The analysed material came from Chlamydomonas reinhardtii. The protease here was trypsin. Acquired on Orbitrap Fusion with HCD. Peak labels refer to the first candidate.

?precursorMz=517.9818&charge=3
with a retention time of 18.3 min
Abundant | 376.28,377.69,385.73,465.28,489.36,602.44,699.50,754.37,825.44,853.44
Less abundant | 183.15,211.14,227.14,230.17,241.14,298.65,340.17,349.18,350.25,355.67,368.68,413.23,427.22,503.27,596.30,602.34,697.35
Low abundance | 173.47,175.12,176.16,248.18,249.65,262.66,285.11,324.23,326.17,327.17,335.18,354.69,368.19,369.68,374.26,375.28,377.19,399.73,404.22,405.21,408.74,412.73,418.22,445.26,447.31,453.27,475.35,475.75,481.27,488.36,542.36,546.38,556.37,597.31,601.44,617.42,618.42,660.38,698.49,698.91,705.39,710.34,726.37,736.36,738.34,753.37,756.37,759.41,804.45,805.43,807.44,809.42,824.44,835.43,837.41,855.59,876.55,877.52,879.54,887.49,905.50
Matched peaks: y1 +K(+229.16) 376.28; y2 +L 489.36; y3 +L 602.44; y4 +P 699.50; y4^2 350.25; y6 +GV 855.59; b2 +(+229.16)-GH(+57.02) 481.27; b2^2 241.14; b3 +D 596.30; b3^2 298.65; b4 +T 697.35; b4^2 349.18; b5 +G 754.37; b5^2 377.69; b6 +V 853.44; b6^2 427.22; b7^2 +P 475.75; b4-H2O^2 340.17; b5-H2O 736.36; b5-H2O^2 368.68; b6-H2O 835.43; b6-H2O^2 418.22; a2 453.27; a5 726.37; a6 825.44; int PL-CO 183.15; int PL 211.14; int PLL 324.23; tag ion 230.17
Interpretation: (+229.16)-GH(+57.02)DTGVPLLK(+229.16) - 0.75
Precursor neutral mass: 1550.924 Da